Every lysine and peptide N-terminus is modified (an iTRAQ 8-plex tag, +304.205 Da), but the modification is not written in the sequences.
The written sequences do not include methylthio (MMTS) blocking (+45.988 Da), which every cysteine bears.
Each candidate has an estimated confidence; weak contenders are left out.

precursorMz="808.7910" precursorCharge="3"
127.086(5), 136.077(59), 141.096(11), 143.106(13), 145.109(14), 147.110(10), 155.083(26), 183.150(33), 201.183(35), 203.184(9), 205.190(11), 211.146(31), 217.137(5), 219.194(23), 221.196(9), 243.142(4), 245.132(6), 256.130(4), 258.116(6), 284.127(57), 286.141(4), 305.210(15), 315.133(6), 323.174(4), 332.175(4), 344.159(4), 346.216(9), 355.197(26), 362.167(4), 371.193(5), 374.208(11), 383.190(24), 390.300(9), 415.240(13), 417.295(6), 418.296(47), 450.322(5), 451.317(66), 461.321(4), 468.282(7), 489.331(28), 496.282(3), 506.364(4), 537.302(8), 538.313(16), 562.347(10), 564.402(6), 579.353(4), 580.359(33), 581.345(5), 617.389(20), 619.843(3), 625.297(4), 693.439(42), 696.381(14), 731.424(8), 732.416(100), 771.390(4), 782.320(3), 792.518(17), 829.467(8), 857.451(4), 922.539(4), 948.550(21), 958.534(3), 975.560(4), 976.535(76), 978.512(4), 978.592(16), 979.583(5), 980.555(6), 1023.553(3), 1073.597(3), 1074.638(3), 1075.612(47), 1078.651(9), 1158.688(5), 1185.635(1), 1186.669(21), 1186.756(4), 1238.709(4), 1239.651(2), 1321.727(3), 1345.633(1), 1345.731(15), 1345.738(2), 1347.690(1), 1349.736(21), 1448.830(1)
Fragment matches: b4 at 732.416 | b6 at 976.535 | y1 at 451.317 | Y immonium at 136.077 | y7 at 1075.612 | b1 at 418.296 | y3 at 693.439 | y2 at 580.359 | b2 at 489.331 | int. PGEV at 383.190 | b9 at 1349.736 | b8 at 1186.669 | b3 at 617.389 | y4 at 792.518 | y7++ at 538.313 | y6 at 978.592 | intact tag at 305.210 | int. PLY at 374.208 | y2-H2O at 562.347 | a1 at 390.300 | b5 at 829.467 | y8 at 1238.709 | y8++ at 619.843 | b7 at 1073.597 | b6-H2O at 958.534 | y10 at 1448.830
Candidates:
- LAQDPFPLYPGEVLEK 99%
Mods: only the fixed ones
Error: -2.1 ppm
Intensity explained: 55%
Cleavages seen: 14 of 15
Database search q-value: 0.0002
Protein: Major vault protein (MVP, Q14764)
Position in protein: 92-107
Neutral mass: 2423.351 Da

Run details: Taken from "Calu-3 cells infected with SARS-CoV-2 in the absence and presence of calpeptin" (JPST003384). This sample is of Homo sapiens origin. Experimental condition: strain: Calu-3; material: cells. Proteins were proteolysed with trypsin. The mass spectrometer was TripleTOF 5600.